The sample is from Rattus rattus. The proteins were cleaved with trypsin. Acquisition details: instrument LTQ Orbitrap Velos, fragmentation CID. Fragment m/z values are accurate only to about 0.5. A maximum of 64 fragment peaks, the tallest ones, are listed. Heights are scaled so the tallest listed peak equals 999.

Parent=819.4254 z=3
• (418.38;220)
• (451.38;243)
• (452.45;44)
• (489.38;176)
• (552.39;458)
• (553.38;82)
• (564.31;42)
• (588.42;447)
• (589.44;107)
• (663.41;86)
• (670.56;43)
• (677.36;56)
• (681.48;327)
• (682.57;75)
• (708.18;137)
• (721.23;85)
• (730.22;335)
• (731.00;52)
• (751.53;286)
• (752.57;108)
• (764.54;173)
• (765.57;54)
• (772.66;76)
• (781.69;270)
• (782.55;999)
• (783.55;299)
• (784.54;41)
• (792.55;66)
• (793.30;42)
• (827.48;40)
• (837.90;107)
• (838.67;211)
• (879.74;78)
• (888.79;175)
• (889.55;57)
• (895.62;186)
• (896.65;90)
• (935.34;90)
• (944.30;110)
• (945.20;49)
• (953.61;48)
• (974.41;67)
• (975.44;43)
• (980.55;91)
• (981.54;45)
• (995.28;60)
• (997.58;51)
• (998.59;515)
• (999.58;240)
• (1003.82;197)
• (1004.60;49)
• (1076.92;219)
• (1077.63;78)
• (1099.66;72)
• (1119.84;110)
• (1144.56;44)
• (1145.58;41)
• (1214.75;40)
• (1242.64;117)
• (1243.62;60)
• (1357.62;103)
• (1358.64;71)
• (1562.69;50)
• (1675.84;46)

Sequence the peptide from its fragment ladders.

The precursor ion (m/z 819.4254, charge 3+) has a neutral mass of 2455.254 Da.

y ladder, starting at 19.018 for water plus a proton, read from the C-terminus:
y1 451.38: +432.36 = K(+304.21)
y2 552.39: +101.01 = T
y3 681.48: +129.09 = E
y4 782.55: +101.07 = T
y5 895.62: +113.07 = L/I
y7 1099.66: +204.04 = possibly F + G, or G + M(+15.99) (order not shown)
y8 1214.75: +115.09 = D
Going from the last y ion to the whole peptide (MH+): 1241.51 = unidentified residues

b ions read from the N-terminal end; the starting point is a proton (1.007):
b1 418.38: +417.37 = L/I with the terminal +304.21
b2 489.38: +71.00 = A
b3 588.42: +99.04 = V
b4 751.53: +163.11 = Y
b6 998.59: +247.06 = possibly C(+57.02) + S (order not shown)
b8 1242.64: +244.05 = possibly D + E, or F + P, or L/I + M, or M(+15.99) + P (order not shown)
b9 1357.62: +114.98 = D

So far the sequence reads (itraq8)-LAVY[247.06][244.05]D[204.04]LTETK(itraq8), with masses in place of the unread parts. Any L could be I.

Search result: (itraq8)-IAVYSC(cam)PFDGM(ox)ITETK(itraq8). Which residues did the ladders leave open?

The gap of 247.06 is SC(cam), calculated 247.063.
The gap of 244.05 is PF, calculated 244.121.
The gap of 204.04 is GM(ox), calculated 204.057.
The whole peptide comes to 2455.259 Da, against 2455.254 measured.

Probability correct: 99%
Identified fragments:
418.38 → b1
451.38 → y1
452.45 → y1 isotope
489.38 → b2
552.39 → y2
553.38 → y2 isotope
588.42 → b3
589.44 → b3 isotope
663.41 → y3-H2O
670.56 → b9-H2O^2+
681.48 → y3
682.57 → y3 isotope
708.18 → b10^2+
730.22 → y10^2+
751.53 → b4
752.57 → b4 isotope
764.54 → y4-H2O
772.66 → b11-H2O^2+
781.69 → b11^2+
782.55 → y4
783.55 → y4 isotope
837.90 → b12^2+
888.79 → b13^2+
895.62 → y5
896.65 → y5 isotope
935.34 → y13^2+
944.30 → b14-H2O^2+
980.55 → b6-H2O
981.54 → b6-H2O isotope
998.59 → b6
999.58 → b6 isotope
1003.82 → b15^2+
1077.63 → b7-H2O
1099.66 → y7
1214.75 → y8
1242.64 → b8
1243.62 → b8 isotope
1357.62 → b9
1358.64 → b9 isotope